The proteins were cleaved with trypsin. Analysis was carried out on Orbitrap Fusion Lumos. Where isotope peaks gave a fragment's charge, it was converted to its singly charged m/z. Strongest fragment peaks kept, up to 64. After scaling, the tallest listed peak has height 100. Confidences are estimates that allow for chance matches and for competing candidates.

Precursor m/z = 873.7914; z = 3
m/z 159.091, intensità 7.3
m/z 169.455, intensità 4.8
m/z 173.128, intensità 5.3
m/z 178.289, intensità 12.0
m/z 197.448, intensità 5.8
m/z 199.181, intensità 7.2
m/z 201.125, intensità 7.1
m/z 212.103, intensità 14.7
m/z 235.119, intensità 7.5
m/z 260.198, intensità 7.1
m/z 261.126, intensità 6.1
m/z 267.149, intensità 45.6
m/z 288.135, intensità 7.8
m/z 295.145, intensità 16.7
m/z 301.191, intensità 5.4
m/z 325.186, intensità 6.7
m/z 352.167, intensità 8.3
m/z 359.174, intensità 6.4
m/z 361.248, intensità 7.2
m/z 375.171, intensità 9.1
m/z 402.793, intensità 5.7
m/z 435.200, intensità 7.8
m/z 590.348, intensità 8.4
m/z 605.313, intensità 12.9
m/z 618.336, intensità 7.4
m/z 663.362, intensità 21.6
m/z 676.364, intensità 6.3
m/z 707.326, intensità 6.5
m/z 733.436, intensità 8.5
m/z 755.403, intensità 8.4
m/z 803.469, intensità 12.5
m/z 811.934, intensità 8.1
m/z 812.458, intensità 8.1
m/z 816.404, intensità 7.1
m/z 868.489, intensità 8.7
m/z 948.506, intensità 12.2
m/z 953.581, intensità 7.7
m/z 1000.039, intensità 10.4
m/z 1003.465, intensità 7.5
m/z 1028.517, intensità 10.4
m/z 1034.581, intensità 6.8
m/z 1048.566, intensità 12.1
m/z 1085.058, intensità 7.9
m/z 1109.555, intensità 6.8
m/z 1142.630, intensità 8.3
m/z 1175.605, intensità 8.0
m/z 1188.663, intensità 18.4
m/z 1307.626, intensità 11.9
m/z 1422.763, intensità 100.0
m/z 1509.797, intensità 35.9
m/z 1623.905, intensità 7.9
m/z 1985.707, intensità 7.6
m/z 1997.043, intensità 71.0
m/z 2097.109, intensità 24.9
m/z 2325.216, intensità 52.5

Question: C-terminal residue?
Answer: Lysine, written K.

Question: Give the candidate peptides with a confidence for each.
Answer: {"FFGTAVTC[Carbamidomethyl]LLSPHSQVAAAATQTLK": 0.99}

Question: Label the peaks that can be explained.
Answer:
173.128,VT-CO internal
201.125,VT internal
235.119,PH internal
260.198,y2
267.149,a2
295.145,b2
352.167,b3
361.248,y3
375.171,TC[Carbamidomethyl]L internal
435.200,b4-H2O
590.348,y5
605.313,b6-H2O
663.362,y13++
755.403,y15++
803.469,y8
811.934,y16++
868.489,y17++
948.506,y18++
1048.566,y20++
1188.663,y12
1422.763,y14
1509.797,y15
1997.043,y19
2325.216,y23

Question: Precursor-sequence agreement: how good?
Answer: The calculated value is m/z 873.7915, and the resulting error is -0.1 ppm.

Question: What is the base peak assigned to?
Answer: m/z 1422.763 = y14; the last 14 residues (PHSQVAAAATQTLK), charge 1+.

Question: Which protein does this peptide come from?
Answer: RRP12-like protein (Rrp12, Q6P5B0), residues 417 to 441.

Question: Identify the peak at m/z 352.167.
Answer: The peak at m/z 352.167 comes from b3, that is, the first 3 residues (FFG), charge 1+.